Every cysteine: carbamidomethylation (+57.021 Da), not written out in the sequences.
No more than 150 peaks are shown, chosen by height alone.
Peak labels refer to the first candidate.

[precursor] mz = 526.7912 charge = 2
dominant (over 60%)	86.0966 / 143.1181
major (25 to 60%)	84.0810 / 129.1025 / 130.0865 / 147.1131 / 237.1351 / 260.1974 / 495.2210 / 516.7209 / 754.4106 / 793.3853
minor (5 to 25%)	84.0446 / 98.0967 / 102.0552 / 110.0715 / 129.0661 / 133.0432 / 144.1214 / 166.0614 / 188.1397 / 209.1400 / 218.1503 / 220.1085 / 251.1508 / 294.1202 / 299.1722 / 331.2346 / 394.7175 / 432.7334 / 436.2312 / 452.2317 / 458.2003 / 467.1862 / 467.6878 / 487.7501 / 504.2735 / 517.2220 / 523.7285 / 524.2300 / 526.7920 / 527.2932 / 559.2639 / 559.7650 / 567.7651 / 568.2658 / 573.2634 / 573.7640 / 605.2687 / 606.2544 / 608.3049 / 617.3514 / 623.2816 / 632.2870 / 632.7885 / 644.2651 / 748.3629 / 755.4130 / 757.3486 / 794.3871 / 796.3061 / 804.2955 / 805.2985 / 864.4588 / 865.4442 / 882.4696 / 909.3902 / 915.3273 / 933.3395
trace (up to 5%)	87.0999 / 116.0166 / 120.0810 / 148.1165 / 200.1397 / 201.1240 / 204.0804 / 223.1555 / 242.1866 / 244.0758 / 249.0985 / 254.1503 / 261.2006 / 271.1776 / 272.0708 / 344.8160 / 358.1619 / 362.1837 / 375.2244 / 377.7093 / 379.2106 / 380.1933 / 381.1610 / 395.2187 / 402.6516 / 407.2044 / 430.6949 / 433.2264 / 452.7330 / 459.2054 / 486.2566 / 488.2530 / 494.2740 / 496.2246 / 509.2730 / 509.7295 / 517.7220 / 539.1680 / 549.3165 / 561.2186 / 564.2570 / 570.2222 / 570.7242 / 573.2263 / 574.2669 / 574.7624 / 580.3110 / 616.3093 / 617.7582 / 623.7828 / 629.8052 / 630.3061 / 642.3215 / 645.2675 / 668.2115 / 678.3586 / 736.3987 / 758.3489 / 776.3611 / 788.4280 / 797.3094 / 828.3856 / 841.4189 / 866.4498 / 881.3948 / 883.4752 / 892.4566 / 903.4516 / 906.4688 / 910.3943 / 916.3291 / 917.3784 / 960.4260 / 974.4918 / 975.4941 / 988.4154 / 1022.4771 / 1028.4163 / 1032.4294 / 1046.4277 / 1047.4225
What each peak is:
147.1131: y(1)
260.1974: y(2)
617.3514: y(5)
754.4106: y(6)
377.7093: y(6)²⁺
882.4696: y(7)
299.1722: b(2)
436.2312: b(3)
793.3853: b(6)
906.4688: b(7)
129.1025: y(1)-H2O
130.0865: y(1)-NH3
242.1866: y(2)-H2O
736.3987: y(6)-H2O
864.4588: y(7)-H2O
865.4442: y(7)-NH3
432.7334: y(7)-H2O²⁺
433.2264: y(7)-NH3²⁺
776.3611: b(6)-NH3
143.1181: a(1)
271.1776: a(2)
526.7920: p²⁺
358.1619: internal DEI
495.2210: internal HDEI
84.0446: E-H2O immonium
84.0810: K-NH3 immonium
86.0966: L/I immonium
102.0552: E immonium
110.0715: H immonium
87.0999: L/I immonium 13C
144.1214: a(1) 13C
148.1165: y(1) 13C
261.2006: y(2) 13C
496.2246: internal HDEI 13C
527.2932: p²⁺ 13C
755.4130: y(6) 13C
794.3871: b(6) 13C
866.4498: y(7)-NH3 13C
883.4752: y(7) 13C
Interpretation: [Acetyl]-KQHDEIIK 0.65 or [Acetyl]-KHQDEIIK 0.10 or something else 0.25
The order of two neighbouring residues is in doubt.
Measured neutral mass: 1051.568 Da

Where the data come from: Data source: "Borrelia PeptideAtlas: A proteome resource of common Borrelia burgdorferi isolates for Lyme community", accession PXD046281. Sample organism: Borreliella burgdorferi. Sample conditions: run type: fraction series; strain: B31-5A4; extract: total proteome, high pH reversed-phase fractionation; fraction: fraction 10.